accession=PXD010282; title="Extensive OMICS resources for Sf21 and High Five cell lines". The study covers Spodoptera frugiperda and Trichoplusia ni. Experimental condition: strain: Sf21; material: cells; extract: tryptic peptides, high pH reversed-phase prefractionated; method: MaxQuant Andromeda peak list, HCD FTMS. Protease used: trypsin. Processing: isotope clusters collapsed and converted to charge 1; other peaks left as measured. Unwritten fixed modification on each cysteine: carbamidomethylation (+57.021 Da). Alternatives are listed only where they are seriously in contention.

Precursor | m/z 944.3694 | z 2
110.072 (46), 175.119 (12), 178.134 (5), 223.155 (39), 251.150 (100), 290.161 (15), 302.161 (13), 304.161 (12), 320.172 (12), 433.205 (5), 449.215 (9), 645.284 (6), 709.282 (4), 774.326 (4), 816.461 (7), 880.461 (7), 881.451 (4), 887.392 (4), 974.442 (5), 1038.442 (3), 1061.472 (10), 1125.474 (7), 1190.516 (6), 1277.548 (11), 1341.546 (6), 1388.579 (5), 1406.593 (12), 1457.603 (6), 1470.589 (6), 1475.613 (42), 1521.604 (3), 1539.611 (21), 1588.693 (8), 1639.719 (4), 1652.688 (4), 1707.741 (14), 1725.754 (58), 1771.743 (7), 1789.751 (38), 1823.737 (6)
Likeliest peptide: HLS[Phospho]ESESSLEM[Oxidation]EEER
Certainty: almost certain
Chemical formula: C71H115N20O36PS
Mass error: +0.1 ppm
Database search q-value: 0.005
Measured neutral mass: 1886.724 Da
Assignments:
ion	m/z
H immonium	110.072
y1	175.119
a2	223.155
b2	251.150
y2	304.161
b3-H3PO4	320.172
y3	433.205
b4-H3PO4	449.215
y5-CH4SO	645.284
y5	709.282
y6-CH4SO	774.326
y8-CH4SO	974.442
y8	1038.442
y9-CH4SO	1061.472
y9	1125.474
y10-CH4SO	1190.516
y11-CH4SO	1277.548
y11	1341.546
y12-CH4SO	1406.593
y12	1470.589
y13-H3PO4	1539.611
y14-H3PO4	1652.688